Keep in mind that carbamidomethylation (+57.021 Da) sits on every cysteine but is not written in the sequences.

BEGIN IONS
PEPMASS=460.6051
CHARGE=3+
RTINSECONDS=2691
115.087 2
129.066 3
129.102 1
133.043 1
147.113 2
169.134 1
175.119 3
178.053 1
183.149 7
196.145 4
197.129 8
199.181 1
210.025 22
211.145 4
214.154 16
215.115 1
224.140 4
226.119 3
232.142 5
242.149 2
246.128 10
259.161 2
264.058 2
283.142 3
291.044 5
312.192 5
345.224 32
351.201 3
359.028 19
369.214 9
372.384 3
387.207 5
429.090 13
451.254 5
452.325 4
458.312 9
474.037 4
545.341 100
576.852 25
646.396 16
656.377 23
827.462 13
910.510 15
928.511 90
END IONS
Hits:
#1 QIPLTGPQSIIGR, 0.99
Mods: none
Formula: C61H106N18O18
Error: +0.2 ppm
Ion assignments:
y1+: 175.119
IP-CO internal: 183.149
IP internal: 211.145
a2+: 214.154
y2-NH3+: 215.115
b2-H2O+: 224.140
PQ internal: 226.119
y2+: 232.142
b2+: 242.149
GPQ internal: 283.142
PLT internal: 312.192
y3+: 345.224
PLTG internal: 369.214
y4+: 458.312
y5+: 545.341
y6-NH3+: 656.377
y8+: 827.462
y9-H2O+: 910.510
y9+: 928.511

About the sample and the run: The peptides come from proteins digested with trypsin. Source instrument: Q Exactive.